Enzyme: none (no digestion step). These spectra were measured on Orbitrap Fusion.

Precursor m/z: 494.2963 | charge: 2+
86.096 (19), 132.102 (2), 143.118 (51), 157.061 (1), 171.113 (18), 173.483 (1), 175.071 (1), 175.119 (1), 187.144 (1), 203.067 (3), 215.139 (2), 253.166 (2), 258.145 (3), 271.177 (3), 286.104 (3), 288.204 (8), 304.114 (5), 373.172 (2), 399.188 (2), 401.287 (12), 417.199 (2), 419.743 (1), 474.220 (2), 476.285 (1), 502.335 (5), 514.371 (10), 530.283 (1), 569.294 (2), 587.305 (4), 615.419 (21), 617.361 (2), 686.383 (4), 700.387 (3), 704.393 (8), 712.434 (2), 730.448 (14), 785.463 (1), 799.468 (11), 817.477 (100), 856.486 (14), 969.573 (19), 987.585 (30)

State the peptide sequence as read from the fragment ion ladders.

Precursor neutral mass is 986.578 Da (m/z 494.2963, charge state 2+).

Beginning at water plus a proton (19.018), read the y ions from the C-terminus:
y1 132.102: +113.084 = L/I
y2 288.204: +156.102 = R
y3 401.287: +113.083 = L/I
y4 514.371: +113.084 = L/I
y5 615.419: +101.048 = T
y6 730.448: +115.029 = D
y7 817.477: +87.029 = S
The last y ion falls 170.11 short of MH+, which corresponds to tentatively A + V, or G + L/I, order unknown

b series, reading in from the N-terminus, initial value a proton (1.007):
b2 171.113: +170.106 = tentatively A + V, or G + L/I, order unknown
b3 258.145: +87.032 = S
b4 373.172: +115.027 = D
b5 474.220: +101.048 = T
b6 587.305: +113.085 = L/I
b7 700.387: +113.082 = L/I
b8 856.486: +156.099 = R
Whole peptide (MH+, less water) minus the last b ion: 113.09 = L/I

Together the steps give <170.106>SDTLLRL, with each open stretch written as its mass. Each L may be isoleucine.

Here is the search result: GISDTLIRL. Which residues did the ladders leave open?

170.106: GI, 170.106 by calculation
The whole peptide comes to 986.576 Da, against 986.578 measured.

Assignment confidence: confident
Marked peaks: y7 at 817.477, a2 at 143.118, precursor at 987.585, y5 at 615.419, Imm-L/I at 86.096, b2 at 171.113, y6 at 730.448, b8 at 856.486, y3 at 401.287, y7-H2O at 799.468, y4 at 514.371, y2 at 288.204, SDT internal at 304.114, b6 at 587.305, b7 at 700.387, SD internal at 203.067, b3 at 258.145, SDT-H2O internal at 286.104, y2-NH3 at 271.177, b5 at 474.220, TL internal at 215.139, b4 at 373.172, ISDT internal at 417.199, b6-H2O at 569.294, y1 at 132.102, y6-H2O at 712.434, TL-CO internal at 187.144, b8-H2O^2 at 419.743, SD-CO internal at 175.071